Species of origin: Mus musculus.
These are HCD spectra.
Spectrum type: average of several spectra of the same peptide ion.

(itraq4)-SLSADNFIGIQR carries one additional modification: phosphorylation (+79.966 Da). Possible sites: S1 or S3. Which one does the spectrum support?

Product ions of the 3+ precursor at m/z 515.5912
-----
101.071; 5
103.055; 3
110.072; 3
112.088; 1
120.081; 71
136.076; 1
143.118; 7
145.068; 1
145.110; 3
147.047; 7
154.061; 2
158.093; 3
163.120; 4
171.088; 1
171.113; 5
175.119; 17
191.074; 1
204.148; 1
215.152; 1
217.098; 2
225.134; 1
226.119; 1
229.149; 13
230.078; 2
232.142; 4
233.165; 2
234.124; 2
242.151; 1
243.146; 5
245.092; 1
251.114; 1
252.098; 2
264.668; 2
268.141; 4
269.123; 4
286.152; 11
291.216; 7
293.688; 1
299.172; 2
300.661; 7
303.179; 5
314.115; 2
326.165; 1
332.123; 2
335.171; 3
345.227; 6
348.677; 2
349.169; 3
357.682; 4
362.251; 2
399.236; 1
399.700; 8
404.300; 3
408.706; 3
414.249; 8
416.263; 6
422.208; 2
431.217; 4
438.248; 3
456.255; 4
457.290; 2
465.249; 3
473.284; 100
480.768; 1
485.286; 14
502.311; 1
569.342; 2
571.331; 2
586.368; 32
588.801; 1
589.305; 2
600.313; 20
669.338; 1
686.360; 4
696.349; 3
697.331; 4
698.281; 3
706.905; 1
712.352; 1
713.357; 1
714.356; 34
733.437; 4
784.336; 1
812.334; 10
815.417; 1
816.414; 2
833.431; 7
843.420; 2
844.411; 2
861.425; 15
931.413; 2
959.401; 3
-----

The ion evidence from b1 at 232.142 and b2 at 345.227 matches a modified S3 and not a modification on S1. The site turns out to be S3: (itraq4)-SLS(ph)ADNFIGIQR.

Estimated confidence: near certain
Explained peaks:
101.071,imm. Q
112.088,imm. R-NH3
120.081,imm. F
143.118,int IG-CO
145.110,intact tag
158.093,y1-NH3
171.113,int IG
175.119,y1
204.148,a1
230.078,int DN
232.142,b1
242.151,int IQ
286.152,y2-NH3
293.688,y5 2+
299.172,int GIQ
303.179,y2
345.227,b2
399.236,y3-NH3
414.249,b3-H3PO4
416.263,y3
456.255,y4-NH3
473.284,y4
485.286,b4-H3PO4
569.342,y5-NH3
586.368,y5
600.313,b5-H3PO4
714.356,b6-H3PO4
733.437,y6
784.336,a6
812.334,b6
861.425,b7-H3PO4
931.413,a7
959.401,b7